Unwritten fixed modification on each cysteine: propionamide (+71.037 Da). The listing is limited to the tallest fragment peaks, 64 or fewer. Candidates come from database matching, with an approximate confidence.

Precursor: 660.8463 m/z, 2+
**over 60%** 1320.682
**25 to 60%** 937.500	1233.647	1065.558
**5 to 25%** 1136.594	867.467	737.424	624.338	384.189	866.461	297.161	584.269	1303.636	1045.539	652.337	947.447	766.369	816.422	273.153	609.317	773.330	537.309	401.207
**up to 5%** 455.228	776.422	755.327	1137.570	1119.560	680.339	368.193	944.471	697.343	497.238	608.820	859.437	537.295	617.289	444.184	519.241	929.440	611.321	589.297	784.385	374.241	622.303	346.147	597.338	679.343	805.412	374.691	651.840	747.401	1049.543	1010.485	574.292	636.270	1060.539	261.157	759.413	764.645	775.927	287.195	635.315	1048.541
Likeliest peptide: SPAQAELSYLNK
Chance of being right: 0.99
Mods: none; Calculated mass: 1319.6721 Da; Intensity explained: 72%; Cleavages seen: 10 of 11; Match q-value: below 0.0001; Protein match: Band 4.1-like protein 4B (EPB41L4B, Q9H329); Neutral mass: 1319.678 Da; Residues whose order the peaks leave open: N11-K12
Marked peaks:
- 261.157: y2
- 374.241: y3
- 537.309: y4
- 624.338: y5
- 737.424: y6
- 866.461: y7
- 937.500: y8
- 1065.558: y9
- 1136.594: y10
- 1233.647: y11
- 384.189: b4
- 455.228: b5
- 584.269: b6
- 697.343: b7
- 784.385: b8
- 947.447: b9
- 1060.539: b10
- 1048.541: y9-17
- 1119.560: y10-17
- 608.820: y11-17(2+)
- 679.343: b7-18
- 766.369: b8-18
- 929.440: b9-18
- 651.840: precursor-18(2+)
- 652.337: precursor-17(2+)
- 1320.682: precursor
- 368.193: PAQA internal
- 401.207: AELS internal
- 497.238: PAQAE internal
- 609.317: y11-17(2+) 13C
- 1049.543: y9-17 13C

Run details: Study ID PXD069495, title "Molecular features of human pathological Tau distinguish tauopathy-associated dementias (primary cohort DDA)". The specimen is from Homo sapiens. Recorded for this sample: material: cerebral cortex; clinical group: chronic traumatic encephalopathy; extract: sarkosyl-insoluble fraction. For digestion, trypsin was used. Tandem mass spectra were obtained on timsTOF Pro.